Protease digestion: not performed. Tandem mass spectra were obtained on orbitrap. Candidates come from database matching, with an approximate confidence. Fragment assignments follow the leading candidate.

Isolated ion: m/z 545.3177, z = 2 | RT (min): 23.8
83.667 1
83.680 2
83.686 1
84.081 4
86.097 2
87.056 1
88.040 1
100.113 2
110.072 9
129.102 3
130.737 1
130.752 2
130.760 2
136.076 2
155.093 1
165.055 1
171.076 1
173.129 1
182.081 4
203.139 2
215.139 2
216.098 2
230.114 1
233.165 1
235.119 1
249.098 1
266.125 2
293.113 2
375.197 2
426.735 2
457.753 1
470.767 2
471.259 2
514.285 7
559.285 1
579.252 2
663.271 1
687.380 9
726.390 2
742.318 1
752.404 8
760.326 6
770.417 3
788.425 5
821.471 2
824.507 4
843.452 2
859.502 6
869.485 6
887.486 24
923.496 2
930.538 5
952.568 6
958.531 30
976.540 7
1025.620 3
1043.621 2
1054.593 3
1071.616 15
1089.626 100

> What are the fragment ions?
y2 +AL = 203.139, y7 = 824.507, y8 +Q = 952.568, b2 +HQ = 266.125, b4 +RH = 559.285, b5 +K = 687.380, b6 +T = 788.425, b7 +V = 887.486, b8 +A = 958.531, b2-NH3 = 249.098, b6-H2O = 770.417, b7-H2O = 869.485, b8-H2O++ = 470.767, b8-NH3++ = 471.259, a7 = 859.502, a8 = 930.538, parent = 1089.626, K-NH3 immonium = 84.081, L/I immonium = 86.097, H immonium = 110.072

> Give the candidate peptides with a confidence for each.
HQRHKTVAL
ID confidence: very high, 99%
Next best: nothing close

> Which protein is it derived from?
Structural maintenance of chromosomes protein 1A (SMC1A, Q14683), residues 633 to 641.

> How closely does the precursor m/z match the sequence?
The theoretical m/z is 545.3174, which gives an error of +0.5 ppm.

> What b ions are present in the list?
b2, b4, b5, b6, b7 and b8.